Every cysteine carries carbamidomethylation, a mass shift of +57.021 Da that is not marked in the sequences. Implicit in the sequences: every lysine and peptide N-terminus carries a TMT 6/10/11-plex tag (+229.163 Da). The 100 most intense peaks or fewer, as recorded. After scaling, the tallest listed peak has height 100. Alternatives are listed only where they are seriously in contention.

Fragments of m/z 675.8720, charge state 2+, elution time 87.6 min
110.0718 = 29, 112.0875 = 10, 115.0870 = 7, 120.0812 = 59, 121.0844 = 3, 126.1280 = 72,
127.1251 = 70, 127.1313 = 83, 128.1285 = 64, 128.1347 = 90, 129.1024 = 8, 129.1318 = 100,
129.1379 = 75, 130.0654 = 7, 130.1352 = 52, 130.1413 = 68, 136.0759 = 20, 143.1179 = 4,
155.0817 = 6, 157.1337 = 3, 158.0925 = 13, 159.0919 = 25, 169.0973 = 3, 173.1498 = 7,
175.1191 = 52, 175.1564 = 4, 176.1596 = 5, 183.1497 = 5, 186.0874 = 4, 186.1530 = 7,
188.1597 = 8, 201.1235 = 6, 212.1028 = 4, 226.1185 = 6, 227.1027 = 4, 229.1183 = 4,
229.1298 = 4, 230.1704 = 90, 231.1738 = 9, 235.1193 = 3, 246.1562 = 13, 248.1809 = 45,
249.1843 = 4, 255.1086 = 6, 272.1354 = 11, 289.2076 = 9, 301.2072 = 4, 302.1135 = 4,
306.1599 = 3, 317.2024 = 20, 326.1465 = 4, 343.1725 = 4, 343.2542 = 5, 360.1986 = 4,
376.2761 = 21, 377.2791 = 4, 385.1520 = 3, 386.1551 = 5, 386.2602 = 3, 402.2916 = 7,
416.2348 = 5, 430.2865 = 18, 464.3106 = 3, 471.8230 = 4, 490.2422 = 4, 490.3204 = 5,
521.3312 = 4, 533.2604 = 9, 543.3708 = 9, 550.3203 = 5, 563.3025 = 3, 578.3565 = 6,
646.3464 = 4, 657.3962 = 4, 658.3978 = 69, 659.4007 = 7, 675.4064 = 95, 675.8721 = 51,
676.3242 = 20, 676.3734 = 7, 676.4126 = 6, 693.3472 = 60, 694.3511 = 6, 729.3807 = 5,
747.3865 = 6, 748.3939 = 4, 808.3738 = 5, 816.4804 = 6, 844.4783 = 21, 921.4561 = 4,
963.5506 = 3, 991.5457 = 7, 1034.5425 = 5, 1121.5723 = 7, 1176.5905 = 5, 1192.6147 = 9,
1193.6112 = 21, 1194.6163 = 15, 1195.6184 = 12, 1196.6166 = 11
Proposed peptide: SLLDWFANR, very high
Modified residues: only the fixed ones
Formula: C60[13C]4H96N15[15N]O16
Cleavages seen: 7 of 8
Order not shown by the fragments: A7-N8
Annotation: imm R-NH3 112.0875 | imm F 120.0812 | imm F M+1 121.0844 | reporter 126.1280 | reporter 127.1251 | reporter 127.1313 | reporter 128.1285 | reporter 128.1347 | reporter 129.1318 | reporter 129.1379 | reporter 130.1352 | reporter 130.1413 | y1-NH3 158.0925 | imm W 159.0919 | y1 175.1191 | AN internal 186.0874 | LD-CO internal 201.1235 | LD internal 229.1183 | tag ion 230.1704 | tag ion M+1 231.1738 | y2-NH3 272.1354 | a1 289.2076 | DW internal 302.1135 | b1 317.2024 | y3-NH3 343.1725 | y3 360.1986 | a2 402.2916 | b2 430.2865 | y4-NH3 490.2422 | b3 543.3708 | b4 658.3978 | b4 M+1 659.4007 | prec++ 675.8721 | prec++ M+1 676.3734 | y5 693.3472 | y5 M+1 694.3511 | y6 808.3738 | a5 816.4804 | b5 844.4783 | y7 921.4561 | a6 963.5506 | b6 991.5457 | y8 1034.5425

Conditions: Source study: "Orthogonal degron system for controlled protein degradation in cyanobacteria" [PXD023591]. Species: Synechococcus elongatus PCC 7942 = FACHB-805. The sample: strain: PCC 7942; method: TMT labelling, nanoLC-MS/MS Q Exactive HF-X, HCD DDA; mixed conditions: uninduced, 2 h induced, 4 h induced degron system (3 replicates each). Peptides were generated by digestion with trypsin.